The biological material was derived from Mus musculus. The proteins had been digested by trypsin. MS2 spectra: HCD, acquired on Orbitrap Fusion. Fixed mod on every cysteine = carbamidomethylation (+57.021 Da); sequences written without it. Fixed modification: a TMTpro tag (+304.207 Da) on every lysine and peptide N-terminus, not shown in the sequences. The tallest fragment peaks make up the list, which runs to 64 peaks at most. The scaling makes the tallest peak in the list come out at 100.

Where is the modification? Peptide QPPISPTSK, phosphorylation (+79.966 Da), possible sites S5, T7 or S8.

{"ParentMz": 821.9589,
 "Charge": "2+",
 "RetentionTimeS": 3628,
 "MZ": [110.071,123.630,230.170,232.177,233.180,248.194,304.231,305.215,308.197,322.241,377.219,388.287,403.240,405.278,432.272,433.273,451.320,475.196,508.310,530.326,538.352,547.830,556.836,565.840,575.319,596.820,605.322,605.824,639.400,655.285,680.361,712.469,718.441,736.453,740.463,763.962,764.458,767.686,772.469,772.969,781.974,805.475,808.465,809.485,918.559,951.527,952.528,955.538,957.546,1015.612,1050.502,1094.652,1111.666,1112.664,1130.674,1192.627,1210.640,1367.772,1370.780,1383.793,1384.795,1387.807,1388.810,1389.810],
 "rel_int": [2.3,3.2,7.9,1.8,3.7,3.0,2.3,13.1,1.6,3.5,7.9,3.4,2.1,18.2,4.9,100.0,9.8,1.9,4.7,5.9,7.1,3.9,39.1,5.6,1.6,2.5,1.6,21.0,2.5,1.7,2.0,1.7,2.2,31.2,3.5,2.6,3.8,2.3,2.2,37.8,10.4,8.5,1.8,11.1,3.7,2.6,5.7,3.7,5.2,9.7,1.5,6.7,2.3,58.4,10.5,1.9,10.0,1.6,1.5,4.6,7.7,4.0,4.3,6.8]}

A fit to y(3) at 639.400 and y(4) at 736.453 is obtained with S5 and not with T7. What is seen for y(2) at 538.352, y(3) at 639.400 and y(4) at 736.453 fits S5 and does not fit S8. Assigned site S5: QPPIS[Phospho]PTSK.

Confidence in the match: 0.99
Explained peaks: 433.273 (b(1)), 1112.664 (y(8)-H3PO4), 556.836 (y(8)-H3PO4++), 772.969 (parent-H3PO4++), 736.453 (y(4)), 605.824 (y(8)++), 405.278 (a(1)), 305.215 (cleaved tag), 809.485 (b(5)-H3PO4), 1210.640 (y(8)), 451.320 (y(1)), 1015.612 (y(7)-H3PO4), 805.475 (y(5)-H3PO4), 538.352 (y(2)), 530.326 (b(2)), 508.310 (y(7)-H3PO4++), 918.559 (y(6)-H3PO4), 740.463 (b(4)), 639.400 (y(3)), 596.820 (y(8)-H2O++), 718.441 (y(4)-H2O), 403.240 (y(5)-H3PO4++), 475.196 (internal PPIS[Phospho]), 1192.627 (y(8)-H2O), 712.469 (a(4)), 308.197 (internal PPI)